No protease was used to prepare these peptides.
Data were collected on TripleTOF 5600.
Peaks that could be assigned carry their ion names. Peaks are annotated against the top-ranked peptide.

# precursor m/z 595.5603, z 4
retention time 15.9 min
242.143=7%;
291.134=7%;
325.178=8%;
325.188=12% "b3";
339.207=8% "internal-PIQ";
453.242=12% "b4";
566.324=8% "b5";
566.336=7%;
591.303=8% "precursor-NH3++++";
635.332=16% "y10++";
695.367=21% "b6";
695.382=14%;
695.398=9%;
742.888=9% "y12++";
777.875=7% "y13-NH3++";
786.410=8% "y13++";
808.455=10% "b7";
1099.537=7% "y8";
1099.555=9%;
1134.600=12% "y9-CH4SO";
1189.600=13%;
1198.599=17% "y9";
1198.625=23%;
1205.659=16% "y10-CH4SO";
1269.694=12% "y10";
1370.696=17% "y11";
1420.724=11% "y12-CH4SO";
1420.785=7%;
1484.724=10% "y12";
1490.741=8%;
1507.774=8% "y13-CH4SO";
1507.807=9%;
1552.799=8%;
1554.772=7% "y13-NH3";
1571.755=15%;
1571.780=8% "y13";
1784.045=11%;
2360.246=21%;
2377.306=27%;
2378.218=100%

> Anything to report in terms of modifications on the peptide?
Yes. To be listed: oxidation on M16.

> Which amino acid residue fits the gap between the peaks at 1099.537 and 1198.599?
The two peaks differ by 99.062; this matches valine (V), residue mass 99.068.

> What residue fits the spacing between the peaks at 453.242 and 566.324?
The gap is 113.082, which matches leucine or isoleucine (L/I), residue mass 113.084.

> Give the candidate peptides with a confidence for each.
NPIQLELSNTAVLHQM[+15.9949]RRDQ
Certainty: near certain, 98%

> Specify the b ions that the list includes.
b3, b4, b5, b6 and b7.